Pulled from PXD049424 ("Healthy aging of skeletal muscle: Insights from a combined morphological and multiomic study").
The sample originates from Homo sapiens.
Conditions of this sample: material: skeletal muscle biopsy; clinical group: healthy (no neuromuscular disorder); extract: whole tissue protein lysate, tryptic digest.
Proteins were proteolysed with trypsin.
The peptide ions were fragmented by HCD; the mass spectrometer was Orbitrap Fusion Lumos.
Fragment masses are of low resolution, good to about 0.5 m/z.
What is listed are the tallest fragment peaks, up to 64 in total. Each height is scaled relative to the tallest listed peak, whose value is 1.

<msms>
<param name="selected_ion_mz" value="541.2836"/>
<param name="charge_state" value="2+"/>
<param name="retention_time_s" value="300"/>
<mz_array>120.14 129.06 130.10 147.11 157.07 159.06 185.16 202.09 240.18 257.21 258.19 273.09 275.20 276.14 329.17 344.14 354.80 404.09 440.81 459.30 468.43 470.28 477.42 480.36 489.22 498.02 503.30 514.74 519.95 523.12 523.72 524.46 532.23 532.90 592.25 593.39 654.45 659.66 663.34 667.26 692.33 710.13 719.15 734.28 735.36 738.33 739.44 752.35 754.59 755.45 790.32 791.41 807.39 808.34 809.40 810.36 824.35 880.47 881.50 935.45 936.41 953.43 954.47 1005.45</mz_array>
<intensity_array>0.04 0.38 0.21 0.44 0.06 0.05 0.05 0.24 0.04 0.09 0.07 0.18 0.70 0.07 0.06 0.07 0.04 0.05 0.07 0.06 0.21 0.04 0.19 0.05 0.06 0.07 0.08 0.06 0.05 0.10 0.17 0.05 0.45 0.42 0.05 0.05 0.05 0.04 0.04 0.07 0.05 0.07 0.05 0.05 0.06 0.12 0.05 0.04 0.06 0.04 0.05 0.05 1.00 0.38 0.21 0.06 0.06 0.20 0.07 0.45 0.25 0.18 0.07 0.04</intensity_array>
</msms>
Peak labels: 147.11 is y1, 275.20 is y2, 953.43 is y8, 692.33 is b6, 807.39 is b7, 935.45 is b8, 129.06 is y1-H2O, 257.21 is y2-H2O, 459.30 is y4-H2O, 240.18 is b2-H2O, 790.32 is b7-NH3, 468.43 is b8(2+) or y8-H2O(2+), 477.42 is y8(2+) or y4, 532.23 is precursor-H2O(2+), 120.14 is immonium F, 808.34 is b7+i, 936.41 is b8+i, 954.47 is y8+i
Putative peptide: QELSFSDKK (probable, 85%)
Modifications: none | Molecular formula: C47H76N12O17 | Precursor mass error: +6.9 ppm | Matched intensity: 56% | Source protein: Unconventional myosin-Vc (MYO5C, Q9NQX4) | Residues: 706-714 | Precursor neutral mass: 1080.553 Da